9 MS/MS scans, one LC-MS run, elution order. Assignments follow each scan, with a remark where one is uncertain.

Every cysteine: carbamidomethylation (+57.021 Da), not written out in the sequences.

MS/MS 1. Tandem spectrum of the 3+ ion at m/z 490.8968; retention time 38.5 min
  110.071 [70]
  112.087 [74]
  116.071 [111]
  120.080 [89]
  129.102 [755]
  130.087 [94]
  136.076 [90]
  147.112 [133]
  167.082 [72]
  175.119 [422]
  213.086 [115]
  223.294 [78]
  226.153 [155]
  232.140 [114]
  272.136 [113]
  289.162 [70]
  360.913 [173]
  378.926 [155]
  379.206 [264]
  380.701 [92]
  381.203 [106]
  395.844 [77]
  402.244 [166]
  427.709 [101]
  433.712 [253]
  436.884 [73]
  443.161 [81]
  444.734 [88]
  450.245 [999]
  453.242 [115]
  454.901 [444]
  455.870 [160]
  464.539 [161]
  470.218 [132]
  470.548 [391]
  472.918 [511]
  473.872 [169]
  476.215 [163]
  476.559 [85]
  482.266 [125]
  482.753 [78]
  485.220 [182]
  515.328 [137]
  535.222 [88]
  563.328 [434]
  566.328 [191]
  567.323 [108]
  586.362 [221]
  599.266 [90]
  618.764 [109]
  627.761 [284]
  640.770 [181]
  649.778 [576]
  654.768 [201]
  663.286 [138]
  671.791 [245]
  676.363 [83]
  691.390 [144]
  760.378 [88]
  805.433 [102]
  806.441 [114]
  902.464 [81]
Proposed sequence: KTEEETEAIINR, carrying a calcium ion in place of two protons (+37.947 Da) at an undetermined site
Confidence: 0.90
Runners-up: n/a
Protein match: 3-hydroxybutyryl-CoA dehydrogenase (BATR1942_10385, A0ABM5LYR4) | Position in protein: 59-70
Peak identities:
  110.071 [70] ?
  112.087 [74] immonium R-NH3
  116.071 [111] ?
  120.080 [89] ?
  129.102 [755] ?
  130.087 [94] ?
  136.076 [90] ?
  147.112 [133] ?
  167.082 [72] ?
  175.119 [422] y1
  213.086 [115] ?
  223.294 [78] ?
  226.153 [155] ?
  232.140 [114] ?
  272.136 [113] y2-NH3
  289.162 [70] y2
  360.913 [173] ?
  378.926 [155] ?
  379.206 [264] ?
  380.701 [92] ?
  381.203 [106] ?
  395.844 [77] ?
  402.244 [166] y3
  427.709 [101] y7++
  433.712 [253] ?
  436.884 [73] ?
  443.161 [81] b7++
  444.734 [88] ?
  450.245 [999] ?
  453.242 [115] ?
  454.901 [444] ?
  455.870 [160] ?
  464.539 [161] ?
  470.218 [132] b4-H2O
  470.548 [391] ?
  472.918 [511] ?
  473.872 [169] ?
  476.215 [163] ?
  476.559 [85] ?
  482.266 [125] ?
  482.753 [78] ?
  485.220 [182] parent-NH3+++
  515.328 [137] y4
  535.222 [88] b9++
  563.328 [434] ?
  566.328 [191] ?
  567.323 [108] ?
  586.362 [221] y5
  599.266 [90] b5-H2O
  618.764 [109] ?
  627.761 [284] ?
  640.770 [181] ?
  649.778 [576] ?
  654.768 [201] ?
  663.286 [138] y11-NH3++
  671.791 [245] y11++
  676.363 [83] ?
  691.390 [144] ?
  760.378 [88] ?
  805.433 [102] ?
  806.441 [114] ?
  902.464 [81] ?

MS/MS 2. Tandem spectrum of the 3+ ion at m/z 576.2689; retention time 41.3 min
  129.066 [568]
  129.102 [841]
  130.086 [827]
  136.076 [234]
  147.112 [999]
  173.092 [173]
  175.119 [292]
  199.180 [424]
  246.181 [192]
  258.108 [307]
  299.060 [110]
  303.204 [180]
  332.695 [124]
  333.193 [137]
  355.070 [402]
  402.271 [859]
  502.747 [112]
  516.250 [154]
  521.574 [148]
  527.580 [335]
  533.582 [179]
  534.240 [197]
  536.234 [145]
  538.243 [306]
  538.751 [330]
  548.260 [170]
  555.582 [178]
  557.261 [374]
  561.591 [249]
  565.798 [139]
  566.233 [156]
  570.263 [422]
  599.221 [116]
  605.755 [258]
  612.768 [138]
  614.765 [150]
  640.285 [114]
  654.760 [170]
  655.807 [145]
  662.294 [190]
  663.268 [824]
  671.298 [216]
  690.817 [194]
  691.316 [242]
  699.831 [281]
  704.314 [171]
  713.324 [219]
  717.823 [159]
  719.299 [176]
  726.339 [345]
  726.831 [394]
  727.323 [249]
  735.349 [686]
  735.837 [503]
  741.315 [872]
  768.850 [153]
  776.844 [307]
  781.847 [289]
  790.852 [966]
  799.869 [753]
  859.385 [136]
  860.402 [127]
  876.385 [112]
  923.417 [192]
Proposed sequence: GAEAANTGKGSLDDVGVK plus a calcium ion in place of two protons (+37.947 Da), site not determined
Confidence: 0.40
Runners-up: another sequence or form 0.60
Peak identities:
  129.066 [568] b2
  129.102 [841] y1-H2O
  130.086 [827] y1-NH3
  136.076 [234] ?
  147.112 [999] y1
  173.092 [173] ?
  175.119 [292] ?
  199.180 [424] ?
  246.181 [192] y2
  258.108 [307] b3
  299.060 [110] ?
  303.204 [180] y3
  332.695 [124] ?
  333.193 [137] ?
  355.070 [402] ?
  402.271 [859] y4
  502.747 [112] ?
  516.250 [154] ?
  521.574 [148] ?
  527.580 [335] ?
  533.582 [179] y16+++
  534.240 [197] ?
  536.234 [145] ?
  538.243 [306] ?
  538.751 [330] ?
  548.260 [170] ?
  555.582 [178] ?
  557.261 [374] y17+++
  561.591 [249] ?
  565.798 [139] ?
  566.233 [156] ?
  570.263 [422] parent-H2O+++
  599.221 [116] ?
  605.755 [258] b13++
  612.768 [138] ?
  614.765 [150] ?
  640.285 [114] ?
  654.760 [170] b14-NH3++
  655.807 [145] ?
  662.294 [190] ?
  663.268 [824] b14++
  671.298 [216] ?
  690.817 [194] ?
  691.316 [242] y14-NH3++
  699.831 [281] y14++
  704.314 [171] ?
  713.324 [219] ?
  717.823 [159] ?
  719.299 [176] ?
  726.339 [345] y15-H2O++
  726.831 [394] y15-NH3++
  727.323 [249] ?
  735.349 [686] y15++
  735.837 [503] ?
  741.315 [872] b16++
  768.850 [153] ?
  776.844 [307] ?
  781.847 [289] b17-H2O++
  790.852 [966] b17++
  799.869 [753] y16++
  859.385 [136] ?
  860.402 [127] ?
  876.385 [112] ?
  923.417 [192] ?

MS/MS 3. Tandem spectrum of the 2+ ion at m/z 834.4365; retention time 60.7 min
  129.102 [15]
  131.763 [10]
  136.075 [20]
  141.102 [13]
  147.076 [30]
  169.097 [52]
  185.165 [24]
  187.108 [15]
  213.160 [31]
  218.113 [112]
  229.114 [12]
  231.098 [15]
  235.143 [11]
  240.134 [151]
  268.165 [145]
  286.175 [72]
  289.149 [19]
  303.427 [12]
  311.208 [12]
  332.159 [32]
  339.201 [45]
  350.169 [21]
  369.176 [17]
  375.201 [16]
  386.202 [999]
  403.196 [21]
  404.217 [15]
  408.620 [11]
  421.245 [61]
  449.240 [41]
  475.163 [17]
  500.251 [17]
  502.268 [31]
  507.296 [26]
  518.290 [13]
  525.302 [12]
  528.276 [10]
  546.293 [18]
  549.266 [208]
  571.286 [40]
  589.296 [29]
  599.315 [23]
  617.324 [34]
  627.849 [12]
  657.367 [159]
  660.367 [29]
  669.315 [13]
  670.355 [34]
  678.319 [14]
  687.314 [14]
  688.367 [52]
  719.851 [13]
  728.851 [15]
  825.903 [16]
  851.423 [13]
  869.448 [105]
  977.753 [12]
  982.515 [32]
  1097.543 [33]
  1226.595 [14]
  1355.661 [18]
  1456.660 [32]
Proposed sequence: TPFGRRTYAIGGNEK as its M+1 isotope
Confidence: 0.80
Runners-up: another sequence or form 0.20
Peak identities:
  129.102 [15] y1-H2O
  131.763 [10] ?
  136.075 [20] immonium Y
  141.102 [13] ?
  147.076 [30] ?
  169.097 [52] ?
  185.165 [24] ?
  187.108 [15] ?
  213.160 [31] ?
  218.113 [112] ?
  229.114 [12] ?
  231.098 [15] ?
  235.143 [11] ?
  240.134 [151] ?
  268.165 [145] ?
  286.175 [72] ?
  289.149 [19] ?
  303.427 [12] ?
  311.208 [12] ?
  332.159 [32] ?
  339.201 [45] ?
  350.169 [21] ?
  369.176 [17] ?
  375.201 [16] a4
  386.202 [999] ?
  403.196 [21] b4
  404.217 [15] ?
  408.620 [11] ?
  421.245 [61] ?
  449.240 [41] ?
  475.163 [17] ?
  500.251 [17] ?
  502.268 [31] ?
  507.296 [26] ?
  518.290 [13] ?
  525.302 [12] ?
  528.276 [10] ?
  546.293 [18] ?
  549.266 [208] ?
  571.286 [40] ?
  589.296 [29] ?
  599.315 [23] y6-H2O
  617.324 [34] y6
  627.849 [12] ?
  657.367 [159] ?
  660.367 [29] ?
  669.315 [13] ?
  670.355 [34] y7-H2O
  678.319 [14] ?
  687.314 [14] ?
  688.367 [52] y7
  719.851 [13] ?
  728.851 [15] ?
  825.903 [16] ?
  851.423 [13] y8
  869.448 [105] ?
  977.753 [12] ?
  982.515 [32] ?
  1097.543 [33] ?
  1226.595 [14] ?
  1355.661 [18] ?
  1456.660 [32] ?

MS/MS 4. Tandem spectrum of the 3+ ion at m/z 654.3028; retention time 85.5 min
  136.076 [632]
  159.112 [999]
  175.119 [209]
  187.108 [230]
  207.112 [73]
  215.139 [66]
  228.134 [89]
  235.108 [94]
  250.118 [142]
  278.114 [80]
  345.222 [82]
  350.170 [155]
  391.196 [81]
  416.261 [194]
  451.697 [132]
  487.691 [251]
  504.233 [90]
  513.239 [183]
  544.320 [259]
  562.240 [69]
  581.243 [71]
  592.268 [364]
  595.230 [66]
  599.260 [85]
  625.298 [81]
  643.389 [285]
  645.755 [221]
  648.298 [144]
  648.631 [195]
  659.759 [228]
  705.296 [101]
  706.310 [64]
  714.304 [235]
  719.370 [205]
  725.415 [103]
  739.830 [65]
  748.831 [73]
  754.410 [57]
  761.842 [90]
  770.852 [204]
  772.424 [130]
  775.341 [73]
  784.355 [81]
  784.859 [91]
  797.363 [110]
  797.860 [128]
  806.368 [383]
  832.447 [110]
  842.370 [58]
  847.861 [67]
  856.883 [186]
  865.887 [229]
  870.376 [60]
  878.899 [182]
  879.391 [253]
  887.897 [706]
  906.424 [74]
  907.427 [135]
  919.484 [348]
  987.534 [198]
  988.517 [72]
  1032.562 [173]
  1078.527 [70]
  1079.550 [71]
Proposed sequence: SVYALTEGDSQEVQAGLR plus a calcium ion in place of two protons (+37.947 Da), site not determined
Confidence: 0.90
Runners-up: n/a
Protein match: Probable cytosol aminopeptidase (pepA, A0ABN3ZFQ5) | Position in protein: 152-169
Peak identities:
  136.076 [632] immonium Y
  159.112 [999] a2
  175.119 [209] y1
  187.108 [230] b2
  207.112 [73] internal YA-CO
  215.139 [66] internal LT
  228.134 [89] internal VQ
  235.108 [94] internal YA
  250.118 [142] ?
  278.114 [80] ?
  345.222 [82] y3
  350.170 [155] b3
  391.196 [81] ?
  416.261 [194] y4
  451.697 [132] ?
  487.691 [251] ?
  504.233 [90] ?
  513.239 [183] ?
  544.320 [259] y5
  562.240 [69] y10-NH3++
  581.243 [71] ?
  592.268 [364] y16+++
  595.230 [66] ?
  599.260 [85] y11++
  625.298 [81] ?
  643.389 [285] y6
  645.755 [221] ?
  648.298 [144] parent-H2O+++
  648.631 [195] parent-NH3+++
  659.759 [228] ?
  705.296 [101] y13-H2O++
  706.310 [64] ?
  714.304 [235] y13++
  719.370 [205] ?
  725.415 [103] ?
  739.830 [65] ?
  748.831 [73] ?
  754.410 [57] y7-H2O
  761.842 [90] y14-H2O++
  770.852 [204] y14++
  772.424 [130] y7
  775.341 [73] ?
  784.355 [81] ?
  784.859 [91] ?
  797.363 [110] y15-H2O++
  797.860 [128] y15-NH3++
  806.368 [383] y15++
  832.447 [110] ?
  842.370 [58] ?
  847.861 [67] ?
  856.883 [186] ?
  865.887 [229] ?
  870.376 [60] ?
  878.899 [182] y16-H2O++
  879.391 [253] y16-NH3++
  887.897 [706] y16++
  906.424 [74] ?
  907.427 [135] ?
  919.484 [348] ?
  987.534 [198] y9
  988.517 [72] ?
  1032.562 [173] ?
  1078.527 [70] ?
  1079.550 [71] ?

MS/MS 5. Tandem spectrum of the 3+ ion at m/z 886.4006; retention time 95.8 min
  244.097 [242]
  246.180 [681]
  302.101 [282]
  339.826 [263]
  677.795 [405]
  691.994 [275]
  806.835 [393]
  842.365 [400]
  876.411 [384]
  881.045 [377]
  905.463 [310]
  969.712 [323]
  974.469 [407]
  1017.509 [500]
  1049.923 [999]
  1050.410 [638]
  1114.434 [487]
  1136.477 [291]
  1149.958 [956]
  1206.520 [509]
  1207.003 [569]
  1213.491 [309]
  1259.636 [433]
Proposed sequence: M[Oxidation]YLE[Dehydrated]REEYEIEEAENGDEAIVK
Confidence: 0.10
Runners-up: M[Oxidation]YLERE[Dehydrated]EYEIEEAENGDEAIVK 0.10; M[Oxidation]YLEREE[Dehydrated]YEIEEAENGDEAIVK 0.10; M[Oxidation]YLEREEYE[Dehydrated]IEEAENGDEAIVK 0.10; another sequence or form 0.60
The peaks do not settle the modification site.
Peak identities (first sequence):
  244.097 [242] ?
  246.180 [681] y2
  302.101 [282] ?
  339.826 [263] ?
  677.795 [405] b10++
  691.994 [275] ?
  806.835 [393] b12++
  842.365 [400] b13++
  876.411 [384] ?
  881.045 [377] ?
  905.463 [310] ?
  969.712 [323] ?
  974.469 [407] y9
  1017.509 [500] ?
  1049.923 [999] b17++
  1050.410 [638] ?
  1114.434 [487] b18++
  1136.477 [291] ?
  1149.958 [956] b19++
  1206.520 [509] b20++
  1207.003 [569] ?
  1213.491 [309] ?
  1259.636 [433] ?

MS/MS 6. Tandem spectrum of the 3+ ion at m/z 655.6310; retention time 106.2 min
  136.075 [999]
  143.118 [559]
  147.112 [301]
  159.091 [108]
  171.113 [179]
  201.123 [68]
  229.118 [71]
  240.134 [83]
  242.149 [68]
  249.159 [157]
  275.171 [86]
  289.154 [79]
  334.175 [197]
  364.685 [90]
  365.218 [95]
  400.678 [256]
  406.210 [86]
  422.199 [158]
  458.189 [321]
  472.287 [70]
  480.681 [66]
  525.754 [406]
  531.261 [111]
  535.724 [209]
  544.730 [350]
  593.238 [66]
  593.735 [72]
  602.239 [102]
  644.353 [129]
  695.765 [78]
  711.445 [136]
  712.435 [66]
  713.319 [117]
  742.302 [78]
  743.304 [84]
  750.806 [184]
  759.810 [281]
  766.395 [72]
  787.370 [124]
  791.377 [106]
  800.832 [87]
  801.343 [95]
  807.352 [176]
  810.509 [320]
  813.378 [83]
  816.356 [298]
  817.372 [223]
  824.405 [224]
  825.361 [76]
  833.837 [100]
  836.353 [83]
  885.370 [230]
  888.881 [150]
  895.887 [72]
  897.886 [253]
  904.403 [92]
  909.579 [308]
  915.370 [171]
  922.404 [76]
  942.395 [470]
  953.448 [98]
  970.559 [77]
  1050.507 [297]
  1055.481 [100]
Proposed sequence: GLYLSIDDPEGMRDAFK with a potassium ion in place of a proton (+37.956 Da); the site is not settled
Confidence: 0.90
Runners-up: n/a
Protein match: Malate dehydrogenase (BATR1942_12745, A0ABM5M063) | Position in protein: 125-141
Peak identities:
  136.075 [999] immonium Y
  143.118 [559] a2
  147.112 [301] y1
  159.091 [108] ?
  171.113 [179] b2
  201.123 [68] internal LS
  229.118 [71] ?
  240.134 [83] ?
  242.149 [68] ?
  249.159 [157] ?
  275.171 [86] ?
  289.154 [79] ?
  334.175 [197] b3
  364.685 [90] ?
  365.218 [95] y3
  400.678 [256] ?
  406.210 [86] ?
  422.199 [158] ?
  458.189 [321] ?
  472.287 [70] ?
  480.681 [66] ?
  525.754 [406] y9++
  531.261 [111] ?
  535.724 [209] ?
  544.730 [350] ?
  593.238 [66] ?
  593.735 [72] ?
  602.239 [102] ?
  644.353 [129] ?
  695.765 [78] ?
  711.445 [136] ?
  712.435 [66] ?
  713.319 [117] ?
  742.302 [78] ?
  743.304 [84] ?
  750.806 [184] y13-H2O++
  759.810 [281] y13++
  766.395 [72] ?
  787.370 [124] ?
  791.377 [106] ?
  800.832 [87] b14++
  801.343 [95] ?
  807.352 [176] y14-H2O++
  810.509 [320] ?
  813.378 [83] ?
  816.356 [298] y14++
  817.372 [223] ?
  824.405 [224] y7
  825.361 [76] ?
  833.837 [100] ?
  836.353 [83] b15++
  885.370 [230] ?
  888.881 [150] y15-H2O++
  895.887 [72] ?
  897.886 [253] y15++
  904.403 [92] ?
  909.579 [308] ?
  915.370 [171] b8
  922.404 [76] ?
  942.395 [470] ?
  953.448 [98] y8
  970.559 [77] ?
  1050.507 [297] y9
  1055.481 [100] ?

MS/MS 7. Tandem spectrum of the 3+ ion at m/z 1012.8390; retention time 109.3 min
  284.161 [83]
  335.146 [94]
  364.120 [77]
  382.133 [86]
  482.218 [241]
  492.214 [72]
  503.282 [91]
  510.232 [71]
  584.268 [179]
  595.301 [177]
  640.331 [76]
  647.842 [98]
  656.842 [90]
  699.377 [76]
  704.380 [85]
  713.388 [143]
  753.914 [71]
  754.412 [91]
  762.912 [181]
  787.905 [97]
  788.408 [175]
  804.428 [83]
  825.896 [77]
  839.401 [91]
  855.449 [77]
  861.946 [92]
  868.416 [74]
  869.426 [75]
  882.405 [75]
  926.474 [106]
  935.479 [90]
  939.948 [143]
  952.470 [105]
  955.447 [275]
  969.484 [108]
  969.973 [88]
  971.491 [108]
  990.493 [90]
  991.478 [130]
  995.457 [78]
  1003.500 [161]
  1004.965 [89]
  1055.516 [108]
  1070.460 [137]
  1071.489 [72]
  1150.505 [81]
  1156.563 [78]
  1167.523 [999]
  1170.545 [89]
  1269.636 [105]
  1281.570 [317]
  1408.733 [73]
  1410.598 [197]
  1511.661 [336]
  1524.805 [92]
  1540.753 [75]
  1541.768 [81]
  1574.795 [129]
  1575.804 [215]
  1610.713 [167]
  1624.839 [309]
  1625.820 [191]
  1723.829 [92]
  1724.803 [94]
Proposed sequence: EDHKFSLLKDVLVTENPDSCIIFCR as its M+1 isotope
Confidence: 0.99
Runners-up: n/a
Elemental formula: C133H211N35O42S2 | Backbone bonds with an ion: 15 of 24 | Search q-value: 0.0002 | Protein match: ATP-dependent RNA helicase DbpA (dbpA, A0ABN3ZFV8) | Position in protein: 226-250 | Order not fixed by the main ion series: D2-H3, F5-V11, C20-I21, C24-R25
Peak identities:
  284.161 [83] ?
  335.146 [94] y2
  364.120 [77] b3-H2O
  382.133 [86] b3
  482.218 [241] y3
  492.214 [72] b4-H2O
  503.282 [91] ?
  510.232 [71] b4
  584.268 [179] y9++
  595.301 [177] y4
  640.331 [76] ?
  647.842 [98] b11-H2O++
  656.842 [90] b11++
  699.377 [76] ?
  704.380 [85] b12-H2O++
  713.388 [143] b12++
  753.914 [71] b13-H2O++
  754.412 [91] b13-NH3++
  762.912 [181] b13++
  787.905 [97] ?
  788.408 [175] ?
  804.428 [83] b14-H2O++
  825.896 [77] ?
  839.401 [91] b7-H2O
  855.449 [77] ?
  861.946 [92] ?
  868.416 [74] y6
  869.426 [75] y6 M+1
  882.405 [75] ?
  926.474 [106] b16-NH3++
  935.479 [90] ?
  939.948 [143] ?
  952.470 [105] b8-H2O
  955.447 [275] y7
  969.484 [108] y24+++
  969.973 [88] ?
  971.491 [108] ?
  990.493 [90] ?
  991.478 [130] ?
  995.457 [78] ?
  1003.500 [161] ?
  1004.965 [89] ?
  1055.516 [108] ?
  1070.460 [137] y8
  1071.489 [72] ?
  1150.505 [81] y9-NH3
  1156.563 [78] ?
  1167.523 [999] y9
  1170.545 [89] ?
  1269.636 [105] ?
  1281.570 [317] y10
  1408.733 [73] b12-NH3
  1410.598 [197] y11
  1511.661 [336] y12
  1524.805 [92] ?
  1540.753 [75] ?
  1541.768 [81] ?
  1574.795 [129] ?
  1575.804 [215] ?
  1610.713 [167] y13
  1624.839 [309] ?
  1625.820 [191] ?
  1723.829 [92] y14
  1724.803 [94] ?

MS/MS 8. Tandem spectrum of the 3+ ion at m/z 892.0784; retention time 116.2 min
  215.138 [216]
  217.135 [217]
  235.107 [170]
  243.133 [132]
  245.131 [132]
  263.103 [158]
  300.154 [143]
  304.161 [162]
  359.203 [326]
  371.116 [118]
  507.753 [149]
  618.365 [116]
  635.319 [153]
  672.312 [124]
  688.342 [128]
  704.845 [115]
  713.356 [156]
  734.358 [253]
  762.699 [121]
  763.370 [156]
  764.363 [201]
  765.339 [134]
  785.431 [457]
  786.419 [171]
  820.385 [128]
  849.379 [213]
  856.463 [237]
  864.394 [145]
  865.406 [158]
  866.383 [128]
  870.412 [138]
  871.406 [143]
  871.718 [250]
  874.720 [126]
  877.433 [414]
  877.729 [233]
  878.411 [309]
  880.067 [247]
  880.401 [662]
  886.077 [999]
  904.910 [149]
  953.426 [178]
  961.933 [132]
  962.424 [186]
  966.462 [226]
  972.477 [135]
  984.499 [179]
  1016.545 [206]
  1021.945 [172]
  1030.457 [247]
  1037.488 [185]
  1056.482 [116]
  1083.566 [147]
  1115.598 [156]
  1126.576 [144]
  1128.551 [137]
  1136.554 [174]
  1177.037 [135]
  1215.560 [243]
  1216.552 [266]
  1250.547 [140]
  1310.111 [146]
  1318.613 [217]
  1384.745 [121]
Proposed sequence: ESGDLIHDAQELISNHLETVMER plus a potassium ion in place of a proton (+37.956 Da), site not determined
Confidence: 0.40
Runners-up: another sequence or form 0.60
Peak identities:
  215.138 [216] ?
  217.135 [217] ?
  235.107 [170] ?
  243.133 [132] ?
  245.131 [132] ?
  263.103 [158] ?
  300.154 [143] ?
  304.161 [162] y2
  359.203 [326] ?
  371.116 [118] b4-H2O
  507.753 [149] y8++
  618.365 [116] ?
  635.319 [153] y5
  672.312 [124] ?
  688.342 [128] ?
  704.845 [115] ?
  713.356 [156] ?
  734.358 [253] b7-H2O
  762.699 [121] ?
  763.370 [156] ?
  764.363 [201] y6
  765.339 [134] b14-NH3++
  785.431 [457] ?
  786.419 [171] ?
  820.385 [128] ?
  849.379 [213] ?
  856.463 [237] ?
  864.394 [145] ?
  865.406 [158] ?
  866.383 [128] ?
  870.412 [138] ?
  871.406 [143] ?
  871.718 [250] ?
  874.720 [126] ?
  877.433 [414] y7
  877.729 [233] ?
  878.411 [309] ?
  880.067 [247] ?
  880.401 [662] ?
  886.077 [999] parent-H2O+++
  904.910 [149] ?
  953.426 [178] y16-NH3++
  961.933 [132] y16++
  962.424 [186] ?
  966.462 [226] ?
  972.477 [135] ?
  984.499 [179] ?
  1016.545 [206] ?
  1021.945 [172] y17-NH3++
  1030.457 [247] y17++
  1037.488 [185] ?
  1056.482 [116] ?
  1083.566 [147] ?
  1115.598 [156] ?
  1126.576 [144] ?
  1128.551 [137] y9
  1136.554 [174] ?
  1177.037 [135] b21-H2O++
  1215.560 [243] y10
  1216.552 [266] ?
  1250.547 [140] b22++
  1310.111 [146] ?
  1318.613 [217] ?
  1384.745 [121] ?

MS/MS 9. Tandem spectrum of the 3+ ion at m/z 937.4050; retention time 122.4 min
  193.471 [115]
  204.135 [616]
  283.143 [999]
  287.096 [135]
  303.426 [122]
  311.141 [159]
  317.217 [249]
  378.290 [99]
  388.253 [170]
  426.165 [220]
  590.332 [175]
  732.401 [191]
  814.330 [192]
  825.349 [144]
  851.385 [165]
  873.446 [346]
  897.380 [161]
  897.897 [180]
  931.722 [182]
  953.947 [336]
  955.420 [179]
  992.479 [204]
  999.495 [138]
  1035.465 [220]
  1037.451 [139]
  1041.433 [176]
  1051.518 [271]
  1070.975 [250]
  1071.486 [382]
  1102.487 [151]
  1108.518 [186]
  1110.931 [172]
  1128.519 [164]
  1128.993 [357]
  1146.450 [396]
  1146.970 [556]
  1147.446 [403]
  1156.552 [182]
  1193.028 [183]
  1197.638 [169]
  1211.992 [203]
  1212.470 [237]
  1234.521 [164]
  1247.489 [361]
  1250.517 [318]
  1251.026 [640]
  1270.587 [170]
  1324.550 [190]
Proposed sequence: YFDEDAYLSQSGQLYMEAAAMALGK, carrying a calcium ion in place of two protons (+37.947 Da) at an undetermined site
Confidence: 0.90
Runners-up: n/a
Protein match: Asparagine--tRNA ligase (asnC, A0ABN3Z9H5) | Position in protein: 173-197
Peak identities:
  193.471 [115] ?
  204.135 [616] y2
  283.143 [999] a2
  287.096 [135] ?
  303.426 [122] ?
  311.141 [159] b2
  317.217 [249] y3
  378.290 [99] ?
  388.253 [170] y4
  426.165 [220] b3
  590.332 [175] y6
  732.401 [191] y8
  814.330 [192] ?
  825.349 [144] ?
  851.385 [165] ?
  873.446 [346] ?
  897.380 [161] y17++
  897.897 [180] ?
  931.722 [182] parent-NH3+++
  953.947 [336] y18++
  955.420 [179] ?
  992.479 [204] ?
  999.495 [138] ?
  1035.465 [220] y19++
  1037.451 [139] ?
  1041.433 [176] ?
  1051.518 [271] ?
  1070.975 [250] y20++
  1071.486 [382] y20++ M+1
  1102.487 [151] ?
  1108.518 [186] ?
  1110.931 [172] ?
  1128.519 [164] y21++
  1128.993 [357] ?
  1146.450 [396] ?
  1146.970 [556] ?
  1147.446 [403] ?
  1156.552 [182] ?
  1193.028 [183] y22++
  1197.638 [169] ?
  1211.992 [203] ?
  1212.470 [237] ?
  1234.521 [164] ?
  1247.489 [361] ?
  1250.517 [318] y23++
  1251.026 [640] y23++ M+1
  1270.587 [170] ?
  1324.550 [190] ?

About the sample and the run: Origin (species): Bacillus atrophaeus ATCC 9372. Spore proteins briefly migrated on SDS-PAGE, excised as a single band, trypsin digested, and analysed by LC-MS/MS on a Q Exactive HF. Conditions of this sample: strain: ATCC 9372; material: spores; extract: SDS-PAGE single band, trypsin digest. Digestion of the proteins employed trypsin. Measurements were performed with Q Exactive HF as the instrument.